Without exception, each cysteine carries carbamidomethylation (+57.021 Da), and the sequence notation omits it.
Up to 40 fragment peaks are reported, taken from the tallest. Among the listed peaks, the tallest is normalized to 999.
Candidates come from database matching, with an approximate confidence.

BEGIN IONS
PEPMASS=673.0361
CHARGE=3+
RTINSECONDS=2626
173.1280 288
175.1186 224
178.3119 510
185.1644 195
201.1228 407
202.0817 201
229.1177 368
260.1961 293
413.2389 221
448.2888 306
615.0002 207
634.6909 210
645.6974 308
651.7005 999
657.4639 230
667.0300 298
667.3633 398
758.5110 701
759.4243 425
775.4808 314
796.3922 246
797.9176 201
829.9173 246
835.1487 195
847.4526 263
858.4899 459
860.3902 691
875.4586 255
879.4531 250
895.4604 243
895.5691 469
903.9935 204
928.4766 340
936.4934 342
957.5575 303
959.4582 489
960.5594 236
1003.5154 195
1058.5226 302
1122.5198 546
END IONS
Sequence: DAM(+15.99)RLGAEVYHTLKGVIK - fairly confident, 90%
Formula: C89H149N25O26S | Intensity explained: 51% | Backbone bonds with an ion: 8 of 17 | Protein match: Gamma-enolase (ENO2, P09104) | Order not shown by the fragments: A2-E8, L13-G15, I17-K18
Annotation:
| m/z | ion |
|---|---|
| 260.1961 | y2 |
| 657.4639 | y6 |
| 758.5110 | y7 |
| 895.5691 | y8 |
| 448.2888 | y8^2 |
| 634.6909 | y17^3 |
| 860.3902 | b8 |
| 959.4582 | b9 |
| 1122.5198 | b10 |
| 829.9173 | b15^2 |
| 879.4531 | b16^2 |
| 796.3922 | b8-CH4SO |
| 895.4604 | b9-CH4SO |
| 1058.5226 | b10-CH4SO |
| 651.7005 | parent-CH4SO^3 |
| 667.0300 | parent-H2O^3 |
| 667.3633 | parent-NH3^3 |

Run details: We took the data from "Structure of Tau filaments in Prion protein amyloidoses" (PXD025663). Source organism: Homo sapiens. Conditions of this sample: material: frontal cortex; clinical group: Alzheimer disease; extract: sarkosyl-insoluble Tau fraction. Proteolysis: trypsin. MS/MS on Orbitrap Fusion Lumos, fragmentation by HCD.